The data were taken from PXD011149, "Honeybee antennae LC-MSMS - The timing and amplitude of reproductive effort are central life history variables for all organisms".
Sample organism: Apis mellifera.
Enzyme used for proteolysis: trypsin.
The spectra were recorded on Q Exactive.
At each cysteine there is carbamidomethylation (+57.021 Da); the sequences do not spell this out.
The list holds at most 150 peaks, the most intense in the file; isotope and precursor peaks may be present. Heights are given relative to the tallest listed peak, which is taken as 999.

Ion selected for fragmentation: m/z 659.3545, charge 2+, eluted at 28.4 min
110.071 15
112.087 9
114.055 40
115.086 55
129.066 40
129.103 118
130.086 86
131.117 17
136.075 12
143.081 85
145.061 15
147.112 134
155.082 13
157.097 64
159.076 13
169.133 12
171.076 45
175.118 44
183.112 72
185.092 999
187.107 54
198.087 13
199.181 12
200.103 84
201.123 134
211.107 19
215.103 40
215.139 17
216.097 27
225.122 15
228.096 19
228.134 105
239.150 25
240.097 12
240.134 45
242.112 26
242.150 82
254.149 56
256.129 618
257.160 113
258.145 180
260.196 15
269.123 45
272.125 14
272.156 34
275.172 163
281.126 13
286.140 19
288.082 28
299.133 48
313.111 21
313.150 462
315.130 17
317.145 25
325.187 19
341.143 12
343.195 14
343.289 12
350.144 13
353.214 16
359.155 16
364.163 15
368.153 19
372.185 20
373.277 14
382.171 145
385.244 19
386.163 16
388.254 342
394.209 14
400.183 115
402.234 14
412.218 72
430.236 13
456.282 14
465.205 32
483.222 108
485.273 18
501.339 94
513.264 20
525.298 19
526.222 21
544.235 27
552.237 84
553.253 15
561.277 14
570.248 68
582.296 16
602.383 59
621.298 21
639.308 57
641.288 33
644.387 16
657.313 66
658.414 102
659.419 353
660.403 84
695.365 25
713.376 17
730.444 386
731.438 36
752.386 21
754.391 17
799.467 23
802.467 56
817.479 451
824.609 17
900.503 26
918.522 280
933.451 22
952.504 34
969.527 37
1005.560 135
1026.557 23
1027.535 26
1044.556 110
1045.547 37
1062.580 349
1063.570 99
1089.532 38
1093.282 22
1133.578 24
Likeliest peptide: [Acetyl]-AAAGSTSAGTILQK
P(correct): 99%
Modified residues: acetylation on the N-terminus | Formula: C55H96N16O21 | Theoretical neutral mass: 1316.6936 Da | Cleavages seen: 12 of 13 | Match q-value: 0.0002 | Protein match: Uncharacterized protein LOC552534 (552534, A0A7M7RB05) | Protein's organism: Apis mellifera | Order not fixed by the main ion series: A8-G9
Peak identities: 147.112 = y1, 275.172 = y2, 388.254 = y3, 501.339 = y4, 602.383 = y5, 730.444 = y7, 817.479 = y8, 918.522 = y9, 1005.560 = y10, 1062.580 = y11, 114.055 = b1, 185.092 = b2, 256.129 = b3, 313.150 = b4, 400.183 = b5, 129.103 = y1-H2O, 130.086 = y1-NH3, 257.160 = y2-H2O, 258.145 = y2-NH3, 799.467 = y8-H2O, 1044.556 = y11-H2O, 382.171 = b5-H2O, 483.222 = b6-H2O, 570.248 = b7-H2O, 641.288 = b8-H2O, 157.097 = a2, 228.134 = a3, 372.185 = a5, 115.086 = int(AA-CO), 129.066 = int(AG), 143.081 = int(AA), 145.061 = int(GS), 159.076 = int(SA), 198.087 = int(AGS-H2O), 200.103 = int(AAG), 215.139 = int(TI), 216.097 = int(AGS), 242.150 = int(LQ), 317.145 = int(AGST), 343.195 = int(AGTI), 385.244 = int(GTIL), 456.282 = int(TILQ)